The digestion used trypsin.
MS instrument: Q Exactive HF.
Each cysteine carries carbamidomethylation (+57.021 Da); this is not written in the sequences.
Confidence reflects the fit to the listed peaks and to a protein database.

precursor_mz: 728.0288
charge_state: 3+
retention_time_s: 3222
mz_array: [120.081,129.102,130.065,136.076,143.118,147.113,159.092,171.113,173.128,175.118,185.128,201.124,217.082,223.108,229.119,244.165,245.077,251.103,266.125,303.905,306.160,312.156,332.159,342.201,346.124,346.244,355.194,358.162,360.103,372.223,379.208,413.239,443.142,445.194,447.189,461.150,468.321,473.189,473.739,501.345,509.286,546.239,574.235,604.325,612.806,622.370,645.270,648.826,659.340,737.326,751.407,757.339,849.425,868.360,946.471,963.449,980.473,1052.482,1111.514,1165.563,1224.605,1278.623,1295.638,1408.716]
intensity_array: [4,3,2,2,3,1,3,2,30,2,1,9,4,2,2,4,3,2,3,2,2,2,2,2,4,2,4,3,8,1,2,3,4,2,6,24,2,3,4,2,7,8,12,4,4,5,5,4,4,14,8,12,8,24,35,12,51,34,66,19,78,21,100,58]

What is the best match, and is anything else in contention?
SITDEDILALMNDELHQPK, confident, 99%

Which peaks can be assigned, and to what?
mz,ion
129.102,y(1)-H2O
147.113,y(1)
173.128,a(2)
185.128,int. LA
201.124,b(2)
217.082,int. TD
229.119,int. DI
244.165,y(2)
245.077,int. DE
266.125,int. HQ
342.201,int. DIL
346.124,int. TDE
355.194,y(3)-NH3
358.162,int. EDI
360.103,int. DED
372.223,y(3)
379.208,int. LHQ
413.239,int. DILA
461.150,int. TDED
473.189,int. DEDI
509.286,y(4)
546.239,b(5)
612.806,y(10)^2
622.370,y(5)
751.407,y(6)
963.449,y(8)-NH3
980.473,y(8)
1111.514,y(9)
1224.605,y(10)
1278.623,y(11)-NH3
1295.638,y(11)
1408.716,y(12)

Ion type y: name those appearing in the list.
y1, y2, y3, y4, y5, y6, y8, y9, y10, y11 and y12.

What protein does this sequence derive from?
2-isopropylmalate synthase (PPAR00522_LOCUS18002, A0A7S0VD69, Polytomella parva), residues 437 to 455.

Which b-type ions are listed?
b2 and b5.